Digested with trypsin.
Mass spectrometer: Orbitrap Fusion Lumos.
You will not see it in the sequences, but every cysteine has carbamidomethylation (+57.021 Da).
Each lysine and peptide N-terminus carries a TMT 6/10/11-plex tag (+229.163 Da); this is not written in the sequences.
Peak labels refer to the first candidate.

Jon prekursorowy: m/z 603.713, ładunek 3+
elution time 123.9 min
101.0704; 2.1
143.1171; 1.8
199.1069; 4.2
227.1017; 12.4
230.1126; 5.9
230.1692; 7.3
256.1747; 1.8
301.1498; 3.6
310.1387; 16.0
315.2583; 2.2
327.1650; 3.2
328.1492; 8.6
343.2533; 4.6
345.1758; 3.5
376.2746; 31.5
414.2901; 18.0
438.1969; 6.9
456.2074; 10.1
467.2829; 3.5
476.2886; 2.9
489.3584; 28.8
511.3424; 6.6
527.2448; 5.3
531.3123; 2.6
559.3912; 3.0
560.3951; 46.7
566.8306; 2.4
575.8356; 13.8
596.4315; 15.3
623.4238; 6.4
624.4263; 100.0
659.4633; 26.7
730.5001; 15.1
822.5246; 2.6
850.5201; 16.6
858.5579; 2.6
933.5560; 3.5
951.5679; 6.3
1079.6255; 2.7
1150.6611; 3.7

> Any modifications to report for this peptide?
No, none to report.

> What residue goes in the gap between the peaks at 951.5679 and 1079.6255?
The gap is 128.0576, which matches glutamine (Q), residue mass 128.0586.

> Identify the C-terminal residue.
Lysine, written K.

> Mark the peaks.
y1 at 376.2746; y2 at 489.3584; y3 at 560.3951; y4 at 659.4633; y5 at 730.5001; y6 at 858.5579; b1 at 343.2533; b2 at 414.2901; b3 at 511.3424; b4 at 624.4263; b6 at 850.5201; b7 at 951.5679; b8 at 1079.6255; b9 at 1150.6611; b7-H2O at 933.5560; a1 at 315.2583; a4 at 596.4315; a6 at 822.5246; PE-CO internal at 199.1069; PE internal at 227.1017; TQ internal at 230.1126; TQA internal at 301.1498; PET-H2O internal at 310.1387; PET internal at 328.1492; PETQ internal at 456.2074; PETQA internal at 527.2448; Imm-Q at 101.0704; tag ion at 230.1692

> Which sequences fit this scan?
LAPIPETQAVAIK
Estimated confidence: almost certain, 99%